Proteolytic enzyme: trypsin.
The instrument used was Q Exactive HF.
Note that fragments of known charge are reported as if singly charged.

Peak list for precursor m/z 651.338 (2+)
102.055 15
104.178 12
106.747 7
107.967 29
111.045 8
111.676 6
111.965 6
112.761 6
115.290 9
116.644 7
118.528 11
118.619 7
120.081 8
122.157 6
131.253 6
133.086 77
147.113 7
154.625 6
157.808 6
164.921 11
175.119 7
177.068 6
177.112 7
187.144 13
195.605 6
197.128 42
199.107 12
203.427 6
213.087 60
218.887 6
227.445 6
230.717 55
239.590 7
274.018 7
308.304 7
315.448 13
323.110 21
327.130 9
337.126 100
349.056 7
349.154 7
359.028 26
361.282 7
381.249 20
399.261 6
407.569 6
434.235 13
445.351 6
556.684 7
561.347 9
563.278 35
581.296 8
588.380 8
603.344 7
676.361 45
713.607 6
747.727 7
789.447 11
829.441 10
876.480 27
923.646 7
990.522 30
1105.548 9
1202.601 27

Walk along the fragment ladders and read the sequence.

Neutral mass 1300.661 Da (precursor m/z 651.338, 2+).

y-ion series, C-terminus onward, starting at 19.018 (water plus a proton):
y1 175.119: +156.101 = R
y(n) 434.235: +259.116 = a gap that could be C(+57.02) + V, or K + M, or M + Q
y(n) 563.278: +129.043 = E
y(n) 676.361: +113.083 = L/I
y(n) 789.447: +113.086 = L/I
y(n) 876.480: +87.033 = S
y(n) 990.522: +114.042 = N
y(n) 1105.548: +115.026 = D
y(n) 1202.601: +97.053 = P
From the last y ion to the intact peptide (MH+): 99.07 = V

What the steps support is VPDNSLLE(259.116 Da)R; they leave the rest open. Leu and Ile weigh the same, so both are written L.

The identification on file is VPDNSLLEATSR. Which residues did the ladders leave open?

ATS accounts for the 259.116 gap (calc. 259.117).
Whole peptide: calculated 1300.662 Da, measured 1300.661.

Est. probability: 99%
Explained peaks:
102.055: imm(E)
175.119: y1
197.128: b2
327.130: int. PDN
434.235: y4
563.278: y5
676.361: y6
789.447: y7
876.480: y8
990.522: y9
1105.548: y10
1202.601: y11